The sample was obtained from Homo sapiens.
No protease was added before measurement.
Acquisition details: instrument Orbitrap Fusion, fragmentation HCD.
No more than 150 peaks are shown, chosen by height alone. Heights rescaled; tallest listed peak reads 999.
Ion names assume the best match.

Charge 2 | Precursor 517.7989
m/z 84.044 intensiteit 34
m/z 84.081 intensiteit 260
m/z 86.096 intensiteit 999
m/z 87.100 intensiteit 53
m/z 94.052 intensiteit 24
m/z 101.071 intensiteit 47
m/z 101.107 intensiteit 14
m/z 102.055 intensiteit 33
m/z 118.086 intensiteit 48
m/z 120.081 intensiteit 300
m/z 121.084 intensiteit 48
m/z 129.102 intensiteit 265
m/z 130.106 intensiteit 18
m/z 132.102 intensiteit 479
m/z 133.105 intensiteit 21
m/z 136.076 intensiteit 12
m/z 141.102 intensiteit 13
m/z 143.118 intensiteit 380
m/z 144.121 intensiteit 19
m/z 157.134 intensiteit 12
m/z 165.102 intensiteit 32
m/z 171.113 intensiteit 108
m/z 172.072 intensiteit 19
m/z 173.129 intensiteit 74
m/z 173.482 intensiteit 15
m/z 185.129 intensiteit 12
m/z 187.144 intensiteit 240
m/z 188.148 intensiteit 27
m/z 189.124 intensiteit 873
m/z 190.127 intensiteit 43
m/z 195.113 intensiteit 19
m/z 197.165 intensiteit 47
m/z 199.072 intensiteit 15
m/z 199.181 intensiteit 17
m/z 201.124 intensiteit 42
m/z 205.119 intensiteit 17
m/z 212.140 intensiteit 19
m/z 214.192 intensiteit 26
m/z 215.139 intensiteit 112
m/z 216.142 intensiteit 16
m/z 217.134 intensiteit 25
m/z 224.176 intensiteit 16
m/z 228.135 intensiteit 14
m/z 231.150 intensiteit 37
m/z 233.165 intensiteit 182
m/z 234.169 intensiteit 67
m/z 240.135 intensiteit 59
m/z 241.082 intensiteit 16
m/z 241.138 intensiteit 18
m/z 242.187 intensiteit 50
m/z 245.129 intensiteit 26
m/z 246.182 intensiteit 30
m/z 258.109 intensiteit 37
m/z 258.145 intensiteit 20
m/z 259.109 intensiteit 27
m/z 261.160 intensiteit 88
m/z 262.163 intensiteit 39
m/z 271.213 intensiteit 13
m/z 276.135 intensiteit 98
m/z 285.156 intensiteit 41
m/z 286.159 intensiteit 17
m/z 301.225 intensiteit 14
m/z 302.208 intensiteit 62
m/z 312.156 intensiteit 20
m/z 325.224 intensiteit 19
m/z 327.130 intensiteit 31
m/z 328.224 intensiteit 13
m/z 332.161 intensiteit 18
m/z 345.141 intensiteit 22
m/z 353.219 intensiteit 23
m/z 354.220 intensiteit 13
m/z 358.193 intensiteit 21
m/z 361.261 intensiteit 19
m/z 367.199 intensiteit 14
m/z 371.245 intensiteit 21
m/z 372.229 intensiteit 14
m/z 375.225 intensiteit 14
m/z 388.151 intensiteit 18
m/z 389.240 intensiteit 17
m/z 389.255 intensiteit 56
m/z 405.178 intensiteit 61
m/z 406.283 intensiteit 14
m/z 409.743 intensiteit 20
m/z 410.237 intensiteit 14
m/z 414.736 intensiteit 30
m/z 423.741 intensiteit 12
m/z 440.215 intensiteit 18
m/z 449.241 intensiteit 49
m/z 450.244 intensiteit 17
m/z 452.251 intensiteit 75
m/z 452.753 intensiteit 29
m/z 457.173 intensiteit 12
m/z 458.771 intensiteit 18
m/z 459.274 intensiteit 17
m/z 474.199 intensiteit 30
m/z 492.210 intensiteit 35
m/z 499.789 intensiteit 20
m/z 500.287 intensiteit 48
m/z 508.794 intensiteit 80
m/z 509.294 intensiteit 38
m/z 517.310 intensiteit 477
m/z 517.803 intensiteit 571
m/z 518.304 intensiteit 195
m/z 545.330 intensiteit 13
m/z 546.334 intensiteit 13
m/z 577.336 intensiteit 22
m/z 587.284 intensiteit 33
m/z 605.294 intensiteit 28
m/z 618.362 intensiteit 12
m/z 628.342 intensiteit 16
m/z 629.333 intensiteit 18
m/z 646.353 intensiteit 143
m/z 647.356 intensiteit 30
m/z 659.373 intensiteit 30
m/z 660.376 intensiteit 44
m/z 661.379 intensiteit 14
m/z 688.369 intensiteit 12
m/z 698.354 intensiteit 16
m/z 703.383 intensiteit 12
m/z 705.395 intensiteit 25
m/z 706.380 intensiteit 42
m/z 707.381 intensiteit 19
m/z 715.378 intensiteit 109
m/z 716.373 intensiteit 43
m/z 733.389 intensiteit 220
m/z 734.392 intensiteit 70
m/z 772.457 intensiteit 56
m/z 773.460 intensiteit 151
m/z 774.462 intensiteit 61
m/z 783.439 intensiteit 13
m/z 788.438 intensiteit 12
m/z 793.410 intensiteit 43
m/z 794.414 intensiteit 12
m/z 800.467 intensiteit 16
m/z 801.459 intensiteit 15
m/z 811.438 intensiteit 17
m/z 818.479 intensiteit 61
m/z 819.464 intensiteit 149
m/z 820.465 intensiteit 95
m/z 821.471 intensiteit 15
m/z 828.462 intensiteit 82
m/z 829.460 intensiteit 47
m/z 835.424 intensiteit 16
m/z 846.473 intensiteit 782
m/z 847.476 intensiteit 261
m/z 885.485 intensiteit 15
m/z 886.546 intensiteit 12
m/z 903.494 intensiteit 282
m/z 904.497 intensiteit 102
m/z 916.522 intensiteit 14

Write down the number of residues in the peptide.
Number of residues: 9.

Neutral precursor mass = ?
The expression (m/z − 1.00728) × 2 evaluates to 1033.583 Da.

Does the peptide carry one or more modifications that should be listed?
No modification to report.

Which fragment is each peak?
- y1, 132.102
- y2, 189.124
- y3, 302.208
- y4, 389.240
- y7, 793.410
- b2, 242.187
- b3, 389.255
- b5, 646.353
- b6, 733.389
- b6(2+), 367.199
- b7, 846.473
- b7(2+), 423.741
- b8, 903.494
- b8(2+), 452.251
- y2-H2O, 171.113
- b2-H2O, 224.176
- b3-H2O, 371.245
- b3-NH3, 372.229
- b4-NH3, 500.287
- b5-H2O, 628.342
- b5-NH3, 629.333
- b6-H2O, 715.378
- b6-H2O(2+), 358.193
- b7-H2O, 828.462
- b7-H2O(2+), 414.736
- b8-H2O, 885.485
- a1, 101.107
- a2, 214.192
- a3, 361.261
- a5, 618.362
- a6, 705.395
- a7, 818.479
- parent-H2O(2+), 508.794
- int SI-CO, 173.129
- int SI, 201.124
- int SIG-H2O, 240.135
- int QE, 258.109
- int SIG, 258.145
- int FQ, 276.135
- int QES-H2O, 327.130
- int QES, 345.141
- int FQE, 405.178
- int FQES, 492.210
- imm E-H2O, 84.044
- imm K-NH3, 84.081
- imm L/I, 86.096
- imm Q, 101.071
- imm E, 102.055
- imm F, 120.081
- imm L/I 13C, 87.100
- imm F 13C, 121.084
- y1 13C, 133.105
- y2 13C, 190.127
- int SIG-H2O 13C, 241.138
- b8(2+) 13C, 452.753
- parent-H2O(2+) 13C, 509.294
- b5 13C, 647.356
- b6 13C, 734.392
- y7 13C, 794.414
- b7-H2O 13C, 829.460
- b7 13C, 847.476
- b8 13C, 904.497

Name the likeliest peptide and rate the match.
KIFQESIGL, 99%
Another precursor seems to contribute: FIINGIEKV, 2+, precursor 516.81. Ions: y1 118.086, y2 246.182, b2 261.160, y3 375.225, y5 545.330, y6 659.373, y7 772.457